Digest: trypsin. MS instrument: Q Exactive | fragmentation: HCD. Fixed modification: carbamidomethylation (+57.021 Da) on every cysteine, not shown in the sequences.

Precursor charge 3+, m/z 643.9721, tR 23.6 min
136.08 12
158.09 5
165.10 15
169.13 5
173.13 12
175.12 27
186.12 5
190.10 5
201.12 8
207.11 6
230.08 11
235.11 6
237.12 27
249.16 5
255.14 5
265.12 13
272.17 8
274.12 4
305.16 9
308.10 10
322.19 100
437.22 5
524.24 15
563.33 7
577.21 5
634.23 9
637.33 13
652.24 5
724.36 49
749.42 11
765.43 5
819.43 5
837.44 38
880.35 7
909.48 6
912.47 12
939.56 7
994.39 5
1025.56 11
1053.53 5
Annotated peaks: 175.12 is y1, 322.19 is y2, 437.22 is y3, 524.24 is y4, 637.33 is y5, 724.36 is y6, 837.44 is y7, 308.10 is b2, 652.24 is b6, 880.35 is b8, 994.39 is b9, 158.09 is y1-NH3, 305.16 is y2-NH3, 819.43 is y7-H2O, 577.21 is b5-H2O, 634.23 is b6-H2O, 173.13 is int(LS-CO), 201.12 is int(LS), 230.08 is int(DN)
Proposed sequence: FCGTEGLDNVLSLSDFR 99%
Monoisotopic mass: 1928.8938 Da
Precursor error: +0.3 ppm
Backbone bonds with an ion: 11 of 16
Stretches of unproven order: F1-C2, G3-G6, L7-D8